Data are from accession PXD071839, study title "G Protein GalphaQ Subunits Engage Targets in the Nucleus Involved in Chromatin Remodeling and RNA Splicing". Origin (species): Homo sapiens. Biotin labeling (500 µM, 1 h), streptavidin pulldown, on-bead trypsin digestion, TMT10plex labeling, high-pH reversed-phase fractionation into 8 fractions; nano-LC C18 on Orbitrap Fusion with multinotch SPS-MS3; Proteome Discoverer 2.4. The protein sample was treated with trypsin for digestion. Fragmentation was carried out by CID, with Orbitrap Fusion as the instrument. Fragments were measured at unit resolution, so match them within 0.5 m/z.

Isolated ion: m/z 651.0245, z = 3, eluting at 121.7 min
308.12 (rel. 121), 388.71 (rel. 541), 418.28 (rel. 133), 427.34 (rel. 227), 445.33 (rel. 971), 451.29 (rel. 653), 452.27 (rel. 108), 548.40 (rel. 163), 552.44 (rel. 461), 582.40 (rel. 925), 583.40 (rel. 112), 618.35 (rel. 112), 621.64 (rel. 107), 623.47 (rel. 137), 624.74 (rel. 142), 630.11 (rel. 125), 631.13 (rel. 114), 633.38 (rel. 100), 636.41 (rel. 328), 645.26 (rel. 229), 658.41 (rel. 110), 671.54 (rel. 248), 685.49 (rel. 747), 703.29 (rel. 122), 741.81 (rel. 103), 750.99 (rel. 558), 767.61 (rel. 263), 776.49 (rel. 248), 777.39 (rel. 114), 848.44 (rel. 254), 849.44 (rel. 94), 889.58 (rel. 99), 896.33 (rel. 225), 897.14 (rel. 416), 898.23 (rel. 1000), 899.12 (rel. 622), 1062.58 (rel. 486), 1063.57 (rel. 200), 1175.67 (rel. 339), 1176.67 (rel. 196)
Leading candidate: [+304.2071]-ISMPDVDLH[+57.0215]MK[+304.2071] - 0.90
Modified residues: a TMTpro tag on the N-terminus, carbamidomethylation on H9 and a TMTpro tag on K11; Elemental formula: C73[13C]14H145N17[15N]4O24S2; Precursor mass error: -2.4 ppm; Share of listed intensity explained: 68%; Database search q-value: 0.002; Source protein: Neuroblast differentiation-associated protein AHNAK (AHNAK, Q09666); Taxon: Homo sapiens; Measured neutral mass: 1950.052 Da; Order taken from the database: S2-M3, P4-D5, V6-D7
Ions assigned:
445.33,y(4)^2
582.40,y(2)
685.49,b(9)^2
451.29,y(1)
750.99,b(10)^2
388.71,y(3)^2
1062.58,b(7)
552.44,y(6)^2
1175.67,b(8)
636.41,b(3)
767.61,y(10)^2
848.44,b(5)
776.49,y(3)
645.26,parent-18^3
1063.57,b(7) iso1
1176.67,b(8) iso1
418.28,b(1)
777.39,y(3) iso1
618.35,b(3)-18
583.40,y(2) iso1
658.41,y(8)^2
452.27,y(1) iso1
741.81,b(10)-18^2
889.58,y(4)
849.44,b(5) iso1